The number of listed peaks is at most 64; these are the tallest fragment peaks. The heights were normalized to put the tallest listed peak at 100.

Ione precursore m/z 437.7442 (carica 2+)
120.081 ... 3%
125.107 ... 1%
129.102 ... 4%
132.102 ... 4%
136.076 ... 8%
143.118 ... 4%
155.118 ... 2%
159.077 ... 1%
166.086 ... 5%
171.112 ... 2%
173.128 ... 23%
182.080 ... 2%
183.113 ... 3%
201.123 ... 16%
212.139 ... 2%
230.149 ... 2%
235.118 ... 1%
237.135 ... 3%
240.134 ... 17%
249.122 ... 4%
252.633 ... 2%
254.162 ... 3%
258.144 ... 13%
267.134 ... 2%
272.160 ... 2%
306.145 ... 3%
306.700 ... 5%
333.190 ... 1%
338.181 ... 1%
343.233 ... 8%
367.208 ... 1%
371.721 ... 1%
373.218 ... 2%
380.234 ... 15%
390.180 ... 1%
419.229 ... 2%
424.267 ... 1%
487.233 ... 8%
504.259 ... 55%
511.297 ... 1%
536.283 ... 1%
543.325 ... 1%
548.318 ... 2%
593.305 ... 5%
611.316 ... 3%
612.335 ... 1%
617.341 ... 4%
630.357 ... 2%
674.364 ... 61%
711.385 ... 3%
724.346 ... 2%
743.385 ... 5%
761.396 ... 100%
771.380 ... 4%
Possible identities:
1. ISGLPRTM: near certain
Molecular formula: C37H67N11O11S
Matched intensity: 75%
Backbone bonds with an ion: 4 of 7
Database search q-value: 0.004
Taxon: Homo sapiens
Neutral mass: 873.474 Da
Termini: one end was not made by the enzyme
Fragment assignments: int. GL-CO 143.118 | int. GL 171.112 | a2 173.128 | b2-H2O 183.113 | b2 201.123 | a3 230.149 | b3-H2O 240.134 | y4++ 252.633 | int. PR 254.162 | b3 258.144 | y3-NH3 390.180 | int. GLPR 424.267 | y4-NH3 487.233 | y4 504.259 | y5 617.341 | y6 674.364 | y7-H2O 743.385 | y7 761.396

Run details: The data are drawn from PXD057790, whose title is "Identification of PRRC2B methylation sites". Sampled organism(s): Homo sapiens. Sample details: strain: HEK 293T; extract: chymotrypsin digest. The peptides result from digestion with chymotrypsin. Peptides were fragmented with HCD and the spectra were recorded on Q Exactive.